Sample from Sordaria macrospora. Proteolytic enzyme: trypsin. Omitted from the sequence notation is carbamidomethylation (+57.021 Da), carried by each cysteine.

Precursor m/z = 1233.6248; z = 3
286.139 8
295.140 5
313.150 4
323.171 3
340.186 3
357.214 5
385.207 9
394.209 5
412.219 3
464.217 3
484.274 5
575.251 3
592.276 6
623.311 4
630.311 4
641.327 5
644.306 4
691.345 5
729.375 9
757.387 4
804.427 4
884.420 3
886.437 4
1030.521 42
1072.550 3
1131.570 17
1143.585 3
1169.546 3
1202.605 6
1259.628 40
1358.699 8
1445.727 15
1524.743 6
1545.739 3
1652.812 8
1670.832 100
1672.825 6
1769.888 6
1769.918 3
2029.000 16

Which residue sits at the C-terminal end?
K, that is, lysine.

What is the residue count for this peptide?
Its length is 36 residues.

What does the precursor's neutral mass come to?
In daltons, 3697.853, from (m/z − 1.00728) × 3.

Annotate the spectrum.
m/z 464.22: y_4
m/z 592.28: y_5
m/z 691.35: y_6
m/z 804.43: y_7
m/z 1030.52: y_9
m/z 1131.57: y_10
m/z 1202.61: y_11
m/z 1259.63: y_12
m/z 630.31: y_12(2+)
m/z 1358.70: y_13
m/z 1445.73: y_14
m/z 1670.83: y_17
m/z 1769.92: y_18
m/z 286.14: b_3
m/z 385.21: b_4
m/z 484.27: b_5
m/z 644.31: b_6
m/z 757.39: b_7
m/z 886.44: b_8
m/z 2029.00: b_19
m/z 575.25: y_5-NH3
m/z 394.21: y_7-NH3(2+)
m/z 1652.81: y_17-H2O
m/z 1169.55: b_11-H2O
m/z 357.21: a_4
m/z 313.15: int. PGAS
m/z 340.19: int. PEL
m/z 412.22: int. PGASV

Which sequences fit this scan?
1) GLDVVCIEATEIKEDGSIVPGASVGATPELVQMADK: almost certain

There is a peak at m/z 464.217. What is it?
m/z 464.217 = y_4; the last 4 residues (MADK), charge 1+.

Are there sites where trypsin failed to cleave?
1; cleavage was missed after K13.

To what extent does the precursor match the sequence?
The calculated m/z is 1233.6216, so the error is +2.6 ppm.